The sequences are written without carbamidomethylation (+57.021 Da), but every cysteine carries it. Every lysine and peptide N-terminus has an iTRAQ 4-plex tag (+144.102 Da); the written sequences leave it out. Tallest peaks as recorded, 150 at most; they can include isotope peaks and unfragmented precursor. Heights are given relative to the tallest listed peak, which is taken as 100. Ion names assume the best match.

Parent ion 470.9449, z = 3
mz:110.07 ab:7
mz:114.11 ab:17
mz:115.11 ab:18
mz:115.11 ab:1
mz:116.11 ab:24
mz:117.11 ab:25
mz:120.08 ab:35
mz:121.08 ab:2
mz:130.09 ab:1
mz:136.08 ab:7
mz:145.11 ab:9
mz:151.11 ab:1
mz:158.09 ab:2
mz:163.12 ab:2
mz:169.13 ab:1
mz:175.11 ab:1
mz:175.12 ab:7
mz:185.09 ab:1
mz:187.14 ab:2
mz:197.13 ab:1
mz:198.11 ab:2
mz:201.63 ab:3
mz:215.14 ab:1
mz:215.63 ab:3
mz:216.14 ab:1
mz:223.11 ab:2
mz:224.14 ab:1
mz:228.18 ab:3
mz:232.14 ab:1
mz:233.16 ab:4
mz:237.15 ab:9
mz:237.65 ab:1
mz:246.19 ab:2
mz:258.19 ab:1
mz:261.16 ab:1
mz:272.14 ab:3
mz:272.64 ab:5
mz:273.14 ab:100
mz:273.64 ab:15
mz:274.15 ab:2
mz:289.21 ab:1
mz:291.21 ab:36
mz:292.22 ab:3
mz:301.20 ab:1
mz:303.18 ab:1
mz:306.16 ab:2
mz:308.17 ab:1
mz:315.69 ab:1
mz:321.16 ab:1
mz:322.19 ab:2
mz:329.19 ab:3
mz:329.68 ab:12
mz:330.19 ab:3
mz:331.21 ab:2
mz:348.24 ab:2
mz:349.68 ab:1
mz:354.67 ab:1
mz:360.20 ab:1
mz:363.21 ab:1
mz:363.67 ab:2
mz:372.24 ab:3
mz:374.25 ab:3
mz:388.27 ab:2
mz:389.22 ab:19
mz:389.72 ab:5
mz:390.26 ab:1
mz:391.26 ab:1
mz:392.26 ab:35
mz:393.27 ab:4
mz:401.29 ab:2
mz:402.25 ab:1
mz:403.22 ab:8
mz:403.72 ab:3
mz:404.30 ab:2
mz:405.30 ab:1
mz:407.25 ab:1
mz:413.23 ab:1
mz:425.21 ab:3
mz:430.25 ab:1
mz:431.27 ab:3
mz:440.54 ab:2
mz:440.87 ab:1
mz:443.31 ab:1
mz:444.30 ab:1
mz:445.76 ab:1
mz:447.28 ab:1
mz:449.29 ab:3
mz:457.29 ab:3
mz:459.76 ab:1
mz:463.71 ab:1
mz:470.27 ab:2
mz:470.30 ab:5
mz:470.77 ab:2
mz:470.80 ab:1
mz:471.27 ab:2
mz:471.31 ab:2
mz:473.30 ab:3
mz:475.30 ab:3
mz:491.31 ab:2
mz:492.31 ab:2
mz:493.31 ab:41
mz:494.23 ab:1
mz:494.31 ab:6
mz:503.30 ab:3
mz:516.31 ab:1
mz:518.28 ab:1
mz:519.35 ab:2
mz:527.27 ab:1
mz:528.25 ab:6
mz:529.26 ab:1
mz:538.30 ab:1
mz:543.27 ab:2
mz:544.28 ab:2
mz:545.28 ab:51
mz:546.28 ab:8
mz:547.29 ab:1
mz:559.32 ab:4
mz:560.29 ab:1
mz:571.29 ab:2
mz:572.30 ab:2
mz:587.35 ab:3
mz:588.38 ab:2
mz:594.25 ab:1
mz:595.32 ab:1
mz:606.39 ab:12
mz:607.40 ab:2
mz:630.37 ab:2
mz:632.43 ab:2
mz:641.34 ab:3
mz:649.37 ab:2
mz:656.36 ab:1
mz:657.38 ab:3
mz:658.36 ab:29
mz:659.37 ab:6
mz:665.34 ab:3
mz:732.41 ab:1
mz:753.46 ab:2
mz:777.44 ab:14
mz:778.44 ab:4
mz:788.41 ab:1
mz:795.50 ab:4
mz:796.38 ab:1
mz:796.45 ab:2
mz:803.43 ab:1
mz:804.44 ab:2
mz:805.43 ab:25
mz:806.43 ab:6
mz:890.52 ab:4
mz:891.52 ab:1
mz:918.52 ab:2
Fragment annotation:
y1+ +K: 291.21
y2+ +T: 392.26
y3+ +T: 493.31
y4+ +I: 606.39
y5+ +F: 753.46
b1++ +R: 151.11
b2+ +E: 430.25
b2++: 215.63
b3+ +D: 545.28
b3++: 273.14
b4+ +L: 658.36
b4++: 329.68
b5+ +F: 805.43
b5++: 403.22
b6+ +I: 918.52
b6++: 459.76
y2-H2O+: 374.25
y3-H2O+: 475.30
y4-H2O+: 588.38
b2-NH3+: 413.23
b3-H2O+: 527.27
b3-NH3+: 528.25
b4-NH3+: 641.34
b5-NH3+: 788.41
a4+: 630.37
a5+: 777.44
a6+: 890.52
internal-IT-CO: 187.14
internal-IT-H2O: 197.13
internal-IT: 215.14
internal-LF-CO: 233.16
internal-LF: 261.16
immonium F: 120.08
whole tag: 145.11
reporter ion: 114.11
reporter ion: 115.11
reporter ion: 115.11
reporter ion: 116.11
reporter ion: 117.11
immonium F iso1: 121.08
b3++ iso1: 273.64
b3++ iso2: 274.15
y1+ iso1: 292.22
b4++ iso1: 330.19
y2+ iso1: 393.27
b5++ iso1: 403.72
y3+ iso1: 494.31
b3-NH3+ iso1: 529.26
b3+ iso1: 546.28
b3+ iso2: 547.29
y4+ iso1: 607.40
b4+ iso1: 659.37
a5+ iso1: 778.44
b5+ iso1: 806.43
a6+ iso1: 891.52
Possible sequences: {"REDLFITTK": "50%", "REDIFLTTK": "50%"}
Measured neutral mass: 1409.813 Da

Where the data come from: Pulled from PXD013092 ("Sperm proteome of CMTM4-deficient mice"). The sample is from Mus musculus. Cleavage enzyme: trypsin. The experiment used Q Exactive as its mass spectrometer.